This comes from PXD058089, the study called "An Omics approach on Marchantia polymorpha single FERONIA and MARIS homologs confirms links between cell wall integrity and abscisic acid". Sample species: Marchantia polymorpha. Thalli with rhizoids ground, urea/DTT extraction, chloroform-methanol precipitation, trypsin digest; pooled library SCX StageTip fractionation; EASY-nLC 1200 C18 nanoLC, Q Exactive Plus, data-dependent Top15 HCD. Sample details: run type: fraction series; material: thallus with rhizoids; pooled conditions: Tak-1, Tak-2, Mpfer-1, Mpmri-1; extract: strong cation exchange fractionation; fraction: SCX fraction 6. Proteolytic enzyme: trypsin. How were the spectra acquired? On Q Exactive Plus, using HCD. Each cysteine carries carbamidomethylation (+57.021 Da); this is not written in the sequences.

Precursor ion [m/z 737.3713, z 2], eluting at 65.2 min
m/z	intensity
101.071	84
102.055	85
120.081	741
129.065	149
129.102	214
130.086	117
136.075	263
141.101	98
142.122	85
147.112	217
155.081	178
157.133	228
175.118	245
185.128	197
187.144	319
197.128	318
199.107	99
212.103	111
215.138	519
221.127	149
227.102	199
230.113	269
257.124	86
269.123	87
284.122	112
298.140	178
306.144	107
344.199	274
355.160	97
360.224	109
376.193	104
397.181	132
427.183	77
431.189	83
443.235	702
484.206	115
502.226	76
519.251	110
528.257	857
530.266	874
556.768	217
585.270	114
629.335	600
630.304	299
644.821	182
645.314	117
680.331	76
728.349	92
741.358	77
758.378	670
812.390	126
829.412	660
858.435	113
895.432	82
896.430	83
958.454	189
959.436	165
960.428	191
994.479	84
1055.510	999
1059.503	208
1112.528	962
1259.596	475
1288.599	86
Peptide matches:
- ITFGPEAEVSPGNR (prob. 99%)
Modifications: none
Elemental formula: C64H100N18O22
Theoretical neutral mass: 1472.7260 Da
Precursor error: +1.4 ppm
Backbone bonds with an ion: 10 of 13
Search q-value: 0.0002
Protein match: MYND-type domain-containing protein (AXG93_4776s1400, A0A176VUD4)
Peak labels: {"immonium E": 102.055, "immonium F": 120.081, "internal GP": 155.081, "y1": 175.118, "a2": 187.144, "b2-H2O": 197.128, "internal PE-CO": 199.107, "b2": 215.138, "internal PE": 227.102, "internal PGN": 269.123, "internal GPE": 284.122, "internal PEA": 298.140, "internal TFG": 306.144, "b3-H2O": 344.199, "internal GPEA": 355.160, "internal PEAE": 427.183, "internal FGPE": 431.189, "y4": 443.235, "y10-H2O^2": 519.251, "y10^2": 528.257, "y5": 530.266, "y11^2": 556.768, "y6": 629.335, "y12^2": 630.304, "y7": 758.378, "y8-NH3": 812.390, "y8": 829.412, "y9": 958.454, "y10": 1055.510, "y11": 1112.528, "y12": 1259.596}